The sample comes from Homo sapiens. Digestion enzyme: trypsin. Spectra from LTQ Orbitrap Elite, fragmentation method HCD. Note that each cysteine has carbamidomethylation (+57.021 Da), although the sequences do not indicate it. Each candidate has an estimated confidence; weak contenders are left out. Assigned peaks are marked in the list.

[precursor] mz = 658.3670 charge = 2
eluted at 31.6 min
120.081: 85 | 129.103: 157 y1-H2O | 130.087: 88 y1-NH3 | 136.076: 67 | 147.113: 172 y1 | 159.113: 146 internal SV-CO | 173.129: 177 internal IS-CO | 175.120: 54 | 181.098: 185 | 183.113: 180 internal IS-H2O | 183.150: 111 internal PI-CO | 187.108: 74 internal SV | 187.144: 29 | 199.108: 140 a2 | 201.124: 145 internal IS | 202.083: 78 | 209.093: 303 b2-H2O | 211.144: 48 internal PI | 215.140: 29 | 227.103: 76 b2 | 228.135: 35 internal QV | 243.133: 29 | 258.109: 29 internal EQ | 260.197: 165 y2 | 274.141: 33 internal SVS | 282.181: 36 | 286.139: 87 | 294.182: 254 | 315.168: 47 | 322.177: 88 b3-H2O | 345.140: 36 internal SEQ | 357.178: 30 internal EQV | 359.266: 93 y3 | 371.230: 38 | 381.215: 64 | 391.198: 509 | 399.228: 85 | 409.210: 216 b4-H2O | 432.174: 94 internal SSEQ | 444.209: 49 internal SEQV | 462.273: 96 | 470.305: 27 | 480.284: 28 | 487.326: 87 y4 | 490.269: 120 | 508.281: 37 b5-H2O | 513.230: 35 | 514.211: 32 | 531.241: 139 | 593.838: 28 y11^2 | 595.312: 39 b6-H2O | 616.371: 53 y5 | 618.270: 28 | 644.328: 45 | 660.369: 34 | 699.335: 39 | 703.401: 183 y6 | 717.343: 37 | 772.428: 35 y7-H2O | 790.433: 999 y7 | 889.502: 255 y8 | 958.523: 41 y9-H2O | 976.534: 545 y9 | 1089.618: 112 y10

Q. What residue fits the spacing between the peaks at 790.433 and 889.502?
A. The peaks are 99.069 apart, matching valine (V) with residue mass 99.068.

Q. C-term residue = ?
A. The residue is lysine (K).

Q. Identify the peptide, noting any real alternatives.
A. EPISVSSEQVLK
Assignment confidence: 0.90

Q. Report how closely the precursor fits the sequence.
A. The calculated value is m/z 658.3588, and the resulting error is +12.4 ppm.

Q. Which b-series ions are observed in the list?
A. b2.